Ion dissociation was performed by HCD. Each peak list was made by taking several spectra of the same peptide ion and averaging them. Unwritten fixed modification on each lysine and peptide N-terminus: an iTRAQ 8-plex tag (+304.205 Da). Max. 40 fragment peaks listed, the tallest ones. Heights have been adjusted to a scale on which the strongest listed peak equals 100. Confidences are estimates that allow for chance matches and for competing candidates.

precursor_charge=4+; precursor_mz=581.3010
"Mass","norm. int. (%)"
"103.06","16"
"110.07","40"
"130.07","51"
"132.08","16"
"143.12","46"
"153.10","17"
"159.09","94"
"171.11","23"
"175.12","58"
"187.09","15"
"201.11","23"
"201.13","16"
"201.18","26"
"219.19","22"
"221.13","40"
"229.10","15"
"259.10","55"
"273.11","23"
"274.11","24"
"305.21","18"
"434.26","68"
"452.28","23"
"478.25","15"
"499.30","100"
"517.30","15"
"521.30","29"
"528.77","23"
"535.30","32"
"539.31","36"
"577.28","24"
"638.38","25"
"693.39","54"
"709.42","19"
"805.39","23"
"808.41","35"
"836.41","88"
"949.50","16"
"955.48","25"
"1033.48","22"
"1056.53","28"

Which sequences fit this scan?
ETWDLFGITFDGHPNLR, 0.99

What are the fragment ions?
110.07 = imm(H), 143.12 = int GI-CO, 159.09 = imm(W), 171.11 = int GI, 175.12 = y1, 305.21 = intact tag, 434.26 = b1, 478.25 = y8++, 499.30 = y4, 517.30 = b2-H2O, 528.77 = y9++, 535.30 = b2, 693.39 = y6, 808.41 = y7, 836.41 = b4, 949.50 = b5, 955.48 = y8, 1056.53 = y9

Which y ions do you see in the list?
y1, y4, y6, y7, y8 and y9.

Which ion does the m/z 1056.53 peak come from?
For m/z 1056.53, the assignment is y9: the last 9 residues (TFDGHPNLR), charge 1+.

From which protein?
NADH-quinone oxidoreductase subunit C/D (nuoC, P33599), residues 136 to 152.